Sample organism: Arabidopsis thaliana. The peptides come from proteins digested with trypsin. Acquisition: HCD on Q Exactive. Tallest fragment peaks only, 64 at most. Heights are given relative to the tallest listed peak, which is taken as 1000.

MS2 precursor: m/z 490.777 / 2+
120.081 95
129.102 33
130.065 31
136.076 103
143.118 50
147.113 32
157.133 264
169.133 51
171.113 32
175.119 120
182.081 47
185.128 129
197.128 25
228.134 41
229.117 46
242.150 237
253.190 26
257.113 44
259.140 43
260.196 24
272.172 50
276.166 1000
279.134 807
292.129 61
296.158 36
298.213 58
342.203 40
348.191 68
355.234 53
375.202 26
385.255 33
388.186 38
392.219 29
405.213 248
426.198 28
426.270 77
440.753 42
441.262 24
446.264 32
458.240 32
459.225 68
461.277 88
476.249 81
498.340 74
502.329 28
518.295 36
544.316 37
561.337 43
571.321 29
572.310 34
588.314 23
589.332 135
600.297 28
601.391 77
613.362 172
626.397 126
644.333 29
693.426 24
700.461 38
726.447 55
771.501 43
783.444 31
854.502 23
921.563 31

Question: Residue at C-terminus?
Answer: It is tyrosine (Y).

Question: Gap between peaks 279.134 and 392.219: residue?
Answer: Gap 113.085: leucine or isoleucine (L/I), residue mass 113.084.

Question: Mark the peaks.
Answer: 182.081 y1+ | 279.134 y2+ | 392.219 y3+ | 185.128 b2+ | 298.213 b3+ | 426.270 b4+ | 589.332 b5+ | 571.321 b5-H2O+ | 572.310 b5-NH3+ | 157.133 a2+ | 561.337 a5+ | 355.234 internal-IIQ | 405.213 internal-IQY | 518.295 internal-IIQY | 136.076 immonium Y

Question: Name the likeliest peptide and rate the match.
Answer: AIIQYLPY
Estimated confidence: 0.99

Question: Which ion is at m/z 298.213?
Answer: Peak at m/z 298.213, assigned b3+: the first 3 residues (AII), charge 1+.

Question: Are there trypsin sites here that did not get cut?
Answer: Count: 0.

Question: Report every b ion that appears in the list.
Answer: b2, b3, b4 and b5.

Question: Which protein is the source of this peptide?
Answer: NAD(P)H-quinone oxidoreductase subunit H, chloroplastic (ndhH, P56753), residues 59 to 66.